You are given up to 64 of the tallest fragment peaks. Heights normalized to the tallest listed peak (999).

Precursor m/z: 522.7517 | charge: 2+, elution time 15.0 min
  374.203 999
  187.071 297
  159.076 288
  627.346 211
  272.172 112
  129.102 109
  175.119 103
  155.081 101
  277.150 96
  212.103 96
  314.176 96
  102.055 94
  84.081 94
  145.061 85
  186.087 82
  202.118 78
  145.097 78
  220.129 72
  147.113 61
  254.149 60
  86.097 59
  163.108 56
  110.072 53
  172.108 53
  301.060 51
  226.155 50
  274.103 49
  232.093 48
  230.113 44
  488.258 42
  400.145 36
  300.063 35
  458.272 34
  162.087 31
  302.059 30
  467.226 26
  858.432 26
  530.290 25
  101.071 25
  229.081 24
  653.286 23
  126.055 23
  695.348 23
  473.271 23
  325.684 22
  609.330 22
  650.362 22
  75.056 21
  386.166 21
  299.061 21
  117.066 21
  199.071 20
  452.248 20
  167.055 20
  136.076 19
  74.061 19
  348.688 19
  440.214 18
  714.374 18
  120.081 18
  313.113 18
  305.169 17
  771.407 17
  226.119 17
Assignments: none made
Candidates: no confident match
Measured neutral mass: 1043.489 Da

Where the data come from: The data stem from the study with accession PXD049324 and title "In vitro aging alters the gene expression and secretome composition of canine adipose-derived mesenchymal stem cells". The sample comes from Canis lupus familiaris. 48 h serum-free DMEM conditioned medium; TCA/deoxycholate precipitation, DTT/IAA, trypsin digestion; EASY-nLC 1200 C18 2 h gradient; Q Exactive Plus DDA top-12. The sample: strain: adipose-derived mesenchymal stem cells; material: secretome (conditioned culture medium); health: healthy donor; medium: serum-free DMEM low glucose, 48 h; extract: TCA/deoxycholate protein precipitation, trypsin digest. Peptides were generated by digestion with trypsin. Note that the instrument was Q Exactive Plus.